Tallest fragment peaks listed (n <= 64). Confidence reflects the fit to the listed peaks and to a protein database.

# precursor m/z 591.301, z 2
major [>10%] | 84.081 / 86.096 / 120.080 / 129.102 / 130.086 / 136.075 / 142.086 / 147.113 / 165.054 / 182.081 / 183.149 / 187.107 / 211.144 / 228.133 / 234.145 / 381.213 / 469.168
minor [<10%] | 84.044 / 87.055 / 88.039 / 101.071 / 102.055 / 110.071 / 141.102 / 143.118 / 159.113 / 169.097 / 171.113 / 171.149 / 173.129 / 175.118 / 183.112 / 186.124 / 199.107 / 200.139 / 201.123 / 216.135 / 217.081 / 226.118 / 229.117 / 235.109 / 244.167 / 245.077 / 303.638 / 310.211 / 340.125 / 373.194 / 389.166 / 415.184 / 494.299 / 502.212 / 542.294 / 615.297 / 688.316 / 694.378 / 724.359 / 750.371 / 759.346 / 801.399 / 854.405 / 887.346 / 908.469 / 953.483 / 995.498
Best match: K[Carboxymethyl]SDVEAIFSK
Confidence in the match: more likely than not, 75%
Measured neutral mass: 1180.587 Da
Peak identities:
84.044	immonium E-18
84.081	immonium K-17
86.096	immonium L/I
88.039	immonium D
102.055	immonium E
120.080	immonium F
129.102	y1-18
130.086	y1-17
147.113	y1
159.113	a1
216.135	y2-18
234.145	y2
381.213	y3
389.166	b3
415.184	DVEA internal
494.299	y4
688.316	b6
694.378	y6
801.399	b7
908.469	y8
995.498	y9

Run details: The study's record names Caenorhabditis elegans and Homo sapiens. The proteins had been digested by trypsin. Spectra were recorded on Q Exactive HF using HCD fragmentation.